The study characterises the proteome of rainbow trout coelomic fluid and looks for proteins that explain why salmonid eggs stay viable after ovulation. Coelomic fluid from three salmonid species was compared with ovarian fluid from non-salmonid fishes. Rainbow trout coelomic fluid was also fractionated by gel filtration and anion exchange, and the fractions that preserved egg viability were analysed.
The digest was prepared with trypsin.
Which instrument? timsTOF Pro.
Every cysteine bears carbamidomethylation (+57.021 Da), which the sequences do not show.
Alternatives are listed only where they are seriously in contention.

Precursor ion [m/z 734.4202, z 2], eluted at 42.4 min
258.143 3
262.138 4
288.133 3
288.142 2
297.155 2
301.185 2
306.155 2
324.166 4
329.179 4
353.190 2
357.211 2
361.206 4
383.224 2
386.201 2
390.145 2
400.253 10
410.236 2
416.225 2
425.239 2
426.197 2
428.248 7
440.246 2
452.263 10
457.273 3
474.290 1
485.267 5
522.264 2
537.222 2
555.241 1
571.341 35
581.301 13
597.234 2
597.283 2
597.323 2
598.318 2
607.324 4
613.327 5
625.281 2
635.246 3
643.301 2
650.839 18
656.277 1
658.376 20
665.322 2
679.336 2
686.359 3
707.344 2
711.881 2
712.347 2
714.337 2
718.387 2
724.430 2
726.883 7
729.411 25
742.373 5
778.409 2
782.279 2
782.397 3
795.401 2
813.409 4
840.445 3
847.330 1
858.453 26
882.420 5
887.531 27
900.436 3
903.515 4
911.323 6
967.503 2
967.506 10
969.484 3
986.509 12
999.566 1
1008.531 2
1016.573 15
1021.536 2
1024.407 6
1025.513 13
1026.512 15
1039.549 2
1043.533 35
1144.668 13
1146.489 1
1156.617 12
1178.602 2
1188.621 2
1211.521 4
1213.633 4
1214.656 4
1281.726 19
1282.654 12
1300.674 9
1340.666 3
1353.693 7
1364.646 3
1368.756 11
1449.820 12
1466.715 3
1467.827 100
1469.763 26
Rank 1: VSHKEPEILIFR
Est. probability: 0.90
Modified residues: none
Molecular formula: C68H110N18O18
Error: +0.9 ppm
Explained intensity: 30%
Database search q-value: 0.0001
Precursor neutral mass: 1466.826 Da
Order taken from the database: P6-R12
Identified fragments:
m/z 1467.827: precursor
m/z 887.531: y7
m/z 1281.726: y10
m/z 1016.573: y8
m/z 1144.668: y9
m/z 581.301: b5
m/z 1368.756: y11
m/z 452.263: b4
m/z 324.166: b3
m/z 306.155: b3-H2O